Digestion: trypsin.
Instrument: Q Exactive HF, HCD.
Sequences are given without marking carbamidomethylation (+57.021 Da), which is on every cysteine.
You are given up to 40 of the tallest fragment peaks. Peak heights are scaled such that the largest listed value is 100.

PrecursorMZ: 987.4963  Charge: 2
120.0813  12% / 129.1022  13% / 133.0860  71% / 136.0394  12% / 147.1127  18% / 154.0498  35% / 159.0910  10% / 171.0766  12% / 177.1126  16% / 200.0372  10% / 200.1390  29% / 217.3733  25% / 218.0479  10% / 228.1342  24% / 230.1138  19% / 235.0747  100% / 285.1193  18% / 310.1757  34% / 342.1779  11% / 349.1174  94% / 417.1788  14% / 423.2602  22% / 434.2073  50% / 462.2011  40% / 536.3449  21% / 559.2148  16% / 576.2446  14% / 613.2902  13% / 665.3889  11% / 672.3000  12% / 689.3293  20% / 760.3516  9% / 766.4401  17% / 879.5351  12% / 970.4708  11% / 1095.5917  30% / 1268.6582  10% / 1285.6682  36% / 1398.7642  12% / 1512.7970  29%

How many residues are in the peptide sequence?
It has 16 residues.

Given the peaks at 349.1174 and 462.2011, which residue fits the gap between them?
A residue mass of 113.0841, that of leucine or isoleucine (L/I), matches the observed gap of 113.0837.

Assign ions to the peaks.
147.1127 = y1 +K, 310.1757 = y2 +Y, 423.2602 = y3 +L, 536.3449 = y4 +L, 665.3889 = y5 +E, 766.4401 = y6 +T, 1095.5917 = y9 +SEI, 1285.6682 = y10 +W[+3.9949], 1398.7642 = y11 +L, 1512.7970 = y12 +N, 235.0747 = b2 +SM[+15.9949], 349.1174 = b3 +N, 462.2011 = b4 +I, 576.2446 = b5 +N, 689.3293 = b6 +L, 129.1022 = y1-H2O, 171.0766 = b2-CH4SO, 285.1193 = b3-CH4SO, 559.2148 = b5-NH3, 672.3000 = b6-NH3, 434.2073 = a4, 200.1390 = int NI-CO, 228.1342 = int NI, 342.1779 = int NIN, 159.0910 = imm W

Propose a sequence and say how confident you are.
1. SM[+15.9949]NINLW[+3.9949]SEITELLYK (90%)

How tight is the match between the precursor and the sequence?
From the calculated m/z, 987.4981, an error of -1.8 ppm follows.

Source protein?
Leucine-rich PPR motif-containing protein, mitochondrial (LRPPRC, P42704), residues 551 to 566.

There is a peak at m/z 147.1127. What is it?
The identity of the m/z 147.1127 peak is y1: the last residue (K), charge 1+.